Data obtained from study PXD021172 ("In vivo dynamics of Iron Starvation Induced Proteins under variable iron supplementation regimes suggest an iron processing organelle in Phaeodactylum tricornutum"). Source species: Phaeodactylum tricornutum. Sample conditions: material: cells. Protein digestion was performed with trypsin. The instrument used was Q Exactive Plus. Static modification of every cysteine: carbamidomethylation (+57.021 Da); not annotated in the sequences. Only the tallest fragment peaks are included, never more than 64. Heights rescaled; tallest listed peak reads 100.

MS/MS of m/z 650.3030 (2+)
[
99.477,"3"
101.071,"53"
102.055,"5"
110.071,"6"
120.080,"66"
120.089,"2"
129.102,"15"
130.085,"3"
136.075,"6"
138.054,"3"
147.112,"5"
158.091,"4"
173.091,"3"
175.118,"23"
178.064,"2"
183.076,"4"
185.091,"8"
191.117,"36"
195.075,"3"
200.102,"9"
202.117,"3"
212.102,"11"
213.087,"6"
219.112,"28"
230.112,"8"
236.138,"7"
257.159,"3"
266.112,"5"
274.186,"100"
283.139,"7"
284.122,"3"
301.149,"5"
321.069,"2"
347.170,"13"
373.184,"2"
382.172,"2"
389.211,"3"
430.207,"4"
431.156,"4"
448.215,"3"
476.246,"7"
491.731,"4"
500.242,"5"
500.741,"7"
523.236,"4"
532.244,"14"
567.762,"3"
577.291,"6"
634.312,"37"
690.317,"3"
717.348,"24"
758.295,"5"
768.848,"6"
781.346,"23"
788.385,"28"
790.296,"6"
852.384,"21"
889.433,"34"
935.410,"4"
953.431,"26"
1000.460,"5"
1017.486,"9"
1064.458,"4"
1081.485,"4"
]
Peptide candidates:
  FAQTAM(ox)GTSDVR (confidence 0.99)
Chemical formula: C53H86N16O20S
Theoretical neutral mass: 1298.5925 Da
Precursor error: -0.8 ppm
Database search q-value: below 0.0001
Protein: 60S ribosomal protein L31 (PTTT1_LOCUS38101, A0A8J9TTG2)
Organism: Phaeodactylum tricornutum
Observed mass: 1298.591 Da
Residues whose order the peaks leave open: F1-A2
Labelled peaks:
[
99.477,"3" <n/a>
101.071,"53" <immonium Q>
102.055,"5" <n/a>
110.071,"6" <n/a>
120.080,"66" <immonium F>
120.089,"2" <n/a>
129.102,"15" <n/a>
130.085,"3" <n/a>
136.075,"6" <n/a>
138.054,"3" <n/a>
147.112,"5" <n/a>
158.091,"4" <y1-NH3>
173.091,"3" <internal TA>
175.118,"23" <y1>
178.064,"2" <n/a>
183.076,"4" <n/a>
185.091,"8" <n/a>
191.117,"36" <a2>
195.075,"3" <n/a>
200.102,"9" <internal AQ>
202.117,"3" <internal QT-CO>
212.102,"11" <internal QT-H2O>
213.087,"6" <n/a>
219.112,"28" <b2>
230.112,"8" <internal QT>
236.138,"7" <n/a>
257.159,"3" <y2-NH3>
266.112,"5" <n/a>
274.186,"100" <y2>
283.139,"7" <internal AQT-H2O>
284.122,"3" <n/a>
301.149,"5" <internal AQT>
321.069,"2" <n/a>
347.170,"13" <b3>
373.184,"2" <n/a>
382.172,"2" <y7-H2O++>
389.211,"3" <y3>
430.207,"4" <b4-H2O>
431.156,"4" <n/a>
448.215,"3" <b4>
476.246,"7" <y4>
491.731,"4" <n/a>
500.242,"5" <n/a>
500.741,"7" <n/a>
523.236,"4" <n/a>
532.244,"14" <y10-H2O++>
567.762,"3" <y11-H2O++>
577.291,"6" <y5>
634.312,"37" <y6>
690.317,"3" <n/a>
717.348,"24" <y7-CH4SO>
758.295,"5" <n/a>
768.848,"6" <n/a>
781.346,"23" <y7>
788.385,"28" <y8-CH4SO>
790.296,"6" <n/a>
852.384,"21" <y8>
889.433,"34" <y9-CH4SO>
935.410,"4" <n/a>
953.431,"26" <y9>
1000.460,"5" <n/a>
1017.486,"9" <y10-CH4SO>
1064.458,"4" <y10-NH3>
1081.485,"4" <y10>
]